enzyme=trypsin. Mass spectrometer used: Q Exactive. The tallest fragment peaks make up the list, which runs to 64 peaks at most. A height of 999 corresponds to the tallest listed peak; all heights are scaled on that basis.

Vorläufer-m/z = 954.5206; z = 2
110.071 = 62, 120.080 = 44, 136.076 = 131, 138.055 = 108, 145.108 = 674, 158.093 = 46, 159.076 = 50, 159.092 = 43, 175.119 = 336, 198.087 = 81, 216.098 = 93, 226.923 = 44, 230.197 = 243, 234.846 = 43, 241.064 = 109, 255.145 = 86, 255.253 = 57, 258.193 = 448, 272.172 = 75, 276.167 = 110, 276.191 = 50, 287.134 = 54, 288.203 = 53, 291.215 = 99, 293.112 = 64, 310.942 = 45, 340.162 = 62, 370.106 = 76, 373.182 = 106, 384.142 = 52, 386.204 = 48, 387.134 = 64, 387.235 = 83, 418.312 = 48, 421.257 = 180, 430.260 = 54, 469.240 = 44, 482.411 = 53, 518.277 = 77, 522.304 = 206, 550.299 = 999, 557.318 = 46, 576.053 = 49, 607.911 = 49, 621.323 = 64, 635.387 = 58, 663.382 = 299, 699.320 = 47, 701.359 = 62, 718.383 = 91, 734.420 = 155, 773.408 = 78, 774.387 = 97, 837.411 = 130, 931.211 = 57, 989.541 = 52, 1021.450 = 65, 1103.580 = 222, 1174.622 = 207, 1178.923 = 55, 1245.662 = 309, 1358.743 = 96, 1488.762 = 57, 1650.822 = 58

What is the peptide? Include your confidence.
{"(itraq4)-IYELAAGGTAVGTGLNTR": "confident, 99%"}

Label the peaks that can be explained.
b_3 (550.299) | tag ion (145.108) | b_1 (258.193) | y_1 (175.119) | y_14 (1245.662) | b_4 (663.382) | a_1 (230.197) | y_12 (1103.580) | y_13 (1174.622) | a_3 (522.304) | b_2 (421.257) | b_5 (734.420) | imm(Y) (136.076) | y_2 (276.167) | y_3-NH3 (373.182) | y_15 (1358.743) | NT internal (216.098) | y_7 (718.383) | NT-H2O internal (198.087) | YE internal (293.112) | y_7-NH3 (701.359) | a_4 (635.387) | AGGT internal (287.134) | y_10 (989.541) | GT internal (159.076) | TGLN internal (386.204) | y_1-NH3 (158.093)

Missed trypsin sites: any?
No site was missed.

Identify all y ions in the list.
y1, y2, y7, y10, y12, y13, y14 and y15.

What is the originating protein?
Fumarate hydratase, mitochondrial (Fh, P97807), residues 266 to 283.